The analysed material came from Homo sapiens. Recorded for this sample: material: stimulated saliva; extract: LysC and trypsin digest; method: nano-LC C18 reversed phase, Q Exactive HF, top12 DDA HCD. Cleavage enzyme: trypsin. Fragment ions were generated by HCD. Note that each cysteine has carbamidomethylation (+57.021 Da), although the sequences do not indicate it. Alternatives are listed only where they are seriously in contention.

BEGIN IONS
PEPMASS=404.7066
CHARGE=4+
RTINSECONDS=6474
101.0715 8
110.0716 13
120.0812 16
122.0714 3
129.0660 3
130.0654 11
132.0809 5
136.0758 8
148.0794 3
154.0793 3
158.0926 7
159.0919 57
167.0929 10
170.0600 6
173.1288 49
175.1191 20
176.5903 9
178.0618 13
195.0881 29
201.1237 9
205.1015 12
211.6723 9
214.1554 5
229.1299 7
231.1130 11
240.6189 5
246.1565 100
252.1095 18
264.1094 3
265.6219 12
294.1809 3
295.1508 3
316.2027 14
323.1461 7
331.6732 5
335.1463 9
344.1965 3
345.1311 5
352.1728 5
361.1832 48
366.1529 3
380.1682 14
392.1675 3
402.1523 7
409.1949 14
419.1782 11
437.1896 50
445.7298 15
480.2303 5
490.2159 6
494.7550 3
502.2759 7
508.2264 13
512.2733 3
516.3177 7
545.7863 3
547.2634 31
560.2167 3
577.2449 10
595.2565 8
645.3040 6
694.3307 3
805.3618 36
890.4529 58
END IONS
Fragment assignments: 175.1191 -> y1, 246.1565 -> y2, 361.1832 -> y3, 547.2634 -> y4, 694.3307 -> y5, 195.0881 -> b2, 252.1095 -> b3, 323.1461 -> b4, 380.1682 -> b5, 437.1896 -> b6, 508.2264 -> b7, 595.2565 -> b8, 158.0926 -> y1-NH3, 229.1299 -> y2-NH3, 265.6219 -> y4-NH3^2, 890.4529 -> y7-H2O, 445.7298 -> y7-H2O^2, 502.2759 -> y8-H2O^2, 545.7863 -> y9-H2O^2, 419.1782 -> b6-H2O, 490.2159 -> b7-H2O, 577.2449 -> b8-H2O, 167.0929 -> a2, 295.1508 -> a4, 352.1728 -> a5, 409.1949 -> a6, 480.2303 -> a7, 101.0715 -> internal-GA-CO, 129.0660 -> internal-GA, 173.1288 -> internal-SI-CO, 201.1237 -> internal-SI, 110.0716 -> immonium H, 120.0812 -> immonium F, 159.0919 -> immonium W
Best hit: GHGAGGASILTFWDAR 99%
PTMs: none | Calculated mass: 1614.7903 Da | Precursor mass error: +4.3 ppm | Explained intensity: 75% | Backbone bonds with an ion: 12 of 15 | Precursor neutral mass: 1614.797 Da | Residues the ladder does not order: G1-H2, I9-T11